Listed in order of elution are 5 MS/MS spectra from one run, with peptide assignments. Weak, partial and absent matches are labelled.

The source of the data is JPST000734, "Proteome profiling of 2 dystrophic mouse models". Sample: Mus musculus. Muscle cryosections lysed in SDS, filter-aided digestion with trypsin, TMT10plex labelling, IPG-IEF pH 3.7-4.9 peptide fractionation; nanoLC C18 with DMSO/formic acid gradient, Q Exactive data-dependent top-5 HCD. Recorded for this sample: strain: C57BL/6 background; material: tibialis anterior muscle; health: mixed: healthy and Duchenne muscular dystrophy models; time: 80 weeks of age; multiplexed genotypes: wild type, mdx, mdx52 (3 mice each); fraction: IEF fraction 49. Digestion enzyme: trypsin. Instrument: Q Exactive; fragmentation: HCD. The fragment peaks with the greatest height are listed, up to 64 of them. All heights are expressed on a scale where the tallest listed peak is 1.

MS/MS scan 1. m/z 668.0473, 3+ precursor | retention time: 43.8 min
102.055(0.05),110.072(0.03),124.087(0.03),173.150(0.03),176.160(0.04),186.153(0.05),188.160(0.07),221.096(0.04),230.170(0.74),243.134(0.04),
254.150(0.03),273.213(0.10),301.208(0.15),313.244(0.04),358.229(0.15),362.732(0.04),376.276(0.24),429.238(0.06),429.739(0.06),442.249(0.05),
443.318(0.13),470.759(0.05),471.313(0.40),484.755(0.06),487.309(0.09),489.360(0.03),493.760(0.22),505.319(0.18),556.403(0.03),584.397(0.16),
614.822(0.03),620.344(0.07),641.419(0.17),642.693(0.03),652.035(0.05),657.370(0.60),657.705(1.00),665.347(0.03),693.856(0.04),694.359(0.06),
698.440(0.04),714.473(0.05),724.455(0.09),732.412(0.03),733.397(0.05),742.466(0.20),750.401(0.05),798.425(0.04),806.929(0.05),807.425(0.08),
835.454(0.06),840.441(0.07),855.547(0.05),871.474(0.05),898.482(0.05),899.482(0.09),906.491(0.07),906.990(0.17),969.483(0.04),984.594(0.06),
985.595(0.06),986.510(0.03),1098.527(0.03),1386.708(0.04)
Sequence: none found

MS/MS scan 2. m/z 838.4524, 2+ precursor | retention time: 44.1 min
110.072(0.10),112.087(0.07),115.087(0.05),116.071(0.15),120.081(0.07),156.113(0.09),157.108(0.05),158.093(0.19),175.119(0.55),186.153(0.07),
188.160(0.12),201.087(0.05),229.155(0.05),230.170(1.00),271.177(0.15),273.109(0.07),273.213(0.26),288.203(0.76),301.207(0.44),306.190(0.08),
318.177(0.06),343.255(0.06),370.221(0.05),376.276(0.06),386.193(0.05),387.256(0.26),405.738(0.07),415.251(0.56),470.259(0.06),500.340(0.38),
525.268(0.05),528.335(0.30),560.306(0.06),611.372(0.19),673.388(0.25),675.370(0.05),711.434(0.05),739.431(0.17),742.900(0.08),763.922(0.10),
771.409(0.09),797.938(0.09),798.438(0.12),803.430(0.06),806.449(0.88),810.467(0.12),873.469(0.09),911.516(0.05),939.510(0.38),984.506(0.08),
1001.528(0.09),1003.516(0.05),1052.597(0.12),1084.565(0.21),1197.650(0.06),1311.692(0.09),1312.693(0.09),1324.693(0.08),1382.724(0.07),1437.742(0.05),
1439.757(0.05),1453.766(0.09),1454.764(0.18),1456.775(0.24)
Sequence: (+229.16)-ANLM(+15.99)QAEIE(+14.02)ELR (0.45); else (+229.16)-ANLM(+15.99)QAEIEE(+14.02)LR (0.45)
Peaks accounted for, taking the likeliest candidate: 112.087 -> immonium R-NH3, 157.108 -> y1-H2O, 158.093 -> y1-NH3, 175.119 -> y1, 201.087 -> int. AE, 230.170 -> intact tag, 271.177 -> y2-NH3, 273.109 -> int. E(+14.02)E, 273.213 -> a1, 288.203 -> y2, 301.207 -> b1, 386.193 -> int. EIE(+14.02), 387.256 -> a2, 415.251 -> b2, 500.340 -> a3, 528.335 -> b3, 560.306 -> y4, 611.372 -> b4-CH4SO, 673.388 -> y5, 675.370 -> b4, 739.431 -> b5-CH4SO, 803.430 -> b5, 806.449 -> prec-CH4SO 2+, 810.467 -> b6-CH4SO, 873.469 -> y7, 939.510 -> b7-CH4SO, 984.506 -> y8-NH3, 1001.528 -> y8, 1003.516 -> b7, 1052.597 -> b8-CH4SO, 1084.565 -> y9-CH4SO, 1197.650 -> y10-CH4SO, 1311.692 -> y11-CH4SO, 1312.693 -> y11-CH4SO 13C, 1324.693 -> b10-CH4SO

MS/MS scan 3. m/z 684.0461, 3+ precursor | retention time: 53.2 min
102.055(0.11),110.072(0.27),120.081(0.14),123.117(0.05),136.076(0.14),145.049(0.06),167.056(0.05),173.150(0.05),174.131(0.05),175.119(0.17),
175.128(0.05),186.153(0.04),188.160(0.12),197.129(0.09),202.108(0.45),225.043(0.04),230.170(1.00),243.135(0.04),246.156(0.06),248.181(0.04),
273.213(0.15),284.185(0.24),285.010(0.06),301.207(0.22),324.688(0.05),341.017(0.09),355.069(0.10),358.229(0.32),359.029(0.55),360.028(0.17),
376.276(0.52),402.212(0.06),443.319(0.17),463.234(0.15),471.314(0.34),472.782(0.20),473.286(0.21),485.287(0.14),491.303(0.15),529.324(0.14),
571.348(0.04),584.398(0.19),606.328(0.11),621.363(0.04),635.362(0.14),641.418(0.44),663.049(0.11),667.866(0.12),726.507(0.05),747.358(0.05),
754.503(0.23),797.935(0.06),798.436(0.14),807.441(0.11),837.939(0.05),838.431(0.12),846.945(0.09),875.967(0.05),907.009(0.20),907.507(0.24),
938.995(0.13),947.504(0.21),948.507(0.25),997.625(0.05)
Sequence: (+229.16)-AGLLGLLEEM(+31.99)RDDK(+229.16) (0.90)
Peaks accounted for: 102.055 -> immonium E, 230.170 -> intact tag, 246.156 -> y2 2+, 273.213 -> a1, 301.207 -> b1, 358.229 -> b2, 376.276 -> y1, 443.319 -> a3, 463.234 -> y5 2+, 471.314 -> b3, 491.303 -> y2, 584.398 -> b4, 606.328 -> y3, 641.418 -> b5, 726.507 -> a6, 754.503 -> b6, 837.939 -> b13 2+

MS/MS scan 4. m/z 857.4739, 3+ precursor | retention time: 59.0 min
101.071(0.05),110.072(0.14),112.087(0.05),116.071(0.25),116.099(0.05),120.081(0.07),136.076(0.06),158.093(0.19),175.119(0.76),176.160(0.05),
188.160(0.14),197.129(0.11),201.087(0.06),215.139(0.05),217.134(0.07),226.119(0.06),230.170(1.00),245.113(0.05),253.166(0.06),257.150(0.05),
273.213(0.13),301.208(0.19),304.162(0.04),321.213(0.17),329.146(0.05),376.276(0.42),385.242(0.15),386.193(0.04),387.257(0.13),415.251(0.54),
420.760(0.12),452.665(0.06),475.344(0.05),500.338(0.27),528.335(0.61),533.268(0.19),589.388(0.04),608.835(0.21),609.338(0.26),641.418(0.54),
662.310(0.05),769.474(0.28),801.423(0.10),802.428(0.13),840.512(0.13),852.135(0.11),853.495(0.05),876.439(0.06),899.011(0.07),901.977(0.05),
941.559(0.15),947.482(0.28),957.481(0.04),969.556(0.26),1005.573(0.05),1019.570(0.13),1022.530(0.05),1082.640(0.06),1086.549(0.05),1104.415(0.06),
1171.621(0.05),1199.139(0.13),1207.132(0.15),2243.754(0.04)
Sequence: (+229.16)-ANLLQAEIE(+14.02)ELRATLEQTER (0.45); else (+229.16)-ANLLQAEIEE(+14.02)LRATLEQTER (0.45)
Peaks accounted for, taking the likeliest candidate: 101.071 -> immonium Q, 112.087 -> immonium R-NH3, 158.093 -> y1-NH3, 175.119 -> y1, 197.129 -> int. TL-H2O, 201.087 -> int. AE, 215.139 -> int. TL, 230.170 -> intact tag, 257.150 -> int. IE(+14.02), 273.213 -> a1, 301.208 -> b1, 304.162 -> y2, 329.146 -> int. QAE, 386.193 -> int. EIE(+14.02), 387.257 -> a2, 415.251 -> b2, 500.338 -> a3, 528.335 -> b3, 533.268 -> y4, 608.835 -> y10 2+, 609.338 -> y10 2+ 13C, 641.418 -> b4, 662.310 -> y5, 769.474 -> b5, 801.423 -> y13 2+, 840.512 -> b6, 876.439 -> y7, 941.559 -> a7, 947.482 -> y8, 969.556 -> b7, 1019.570 -> b16 2+, 1082.640 -> b8, 1086.549 -> y9-NH3

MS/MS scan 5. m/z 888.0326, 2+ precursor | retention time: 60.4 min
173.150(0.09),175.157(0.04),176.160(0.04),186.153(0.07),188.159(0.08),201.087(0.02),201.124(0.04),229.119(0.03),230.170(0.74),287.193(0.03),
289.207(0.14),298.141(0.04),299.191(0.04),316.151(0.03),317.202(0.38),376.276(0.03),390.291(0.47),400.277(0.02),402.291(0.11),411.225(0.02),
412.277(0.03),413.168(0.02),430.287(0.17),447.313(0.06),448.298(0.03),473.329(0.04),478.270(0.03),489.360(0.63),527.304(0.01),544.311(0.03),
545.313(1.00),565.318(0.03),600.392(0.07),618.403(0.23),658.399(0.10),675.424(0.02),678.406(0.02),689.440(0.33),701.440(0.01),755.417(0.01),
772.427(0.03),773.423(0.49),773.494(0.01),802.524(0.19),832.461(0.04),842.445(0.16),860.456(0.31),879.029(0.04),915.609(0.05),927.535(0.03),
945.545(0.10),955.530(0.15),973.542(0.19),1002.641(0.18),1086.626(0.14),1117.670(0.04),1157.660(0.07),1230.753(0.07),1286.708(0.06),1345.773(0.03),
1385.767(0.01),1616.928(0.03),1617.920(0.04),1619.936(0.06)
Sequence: unknown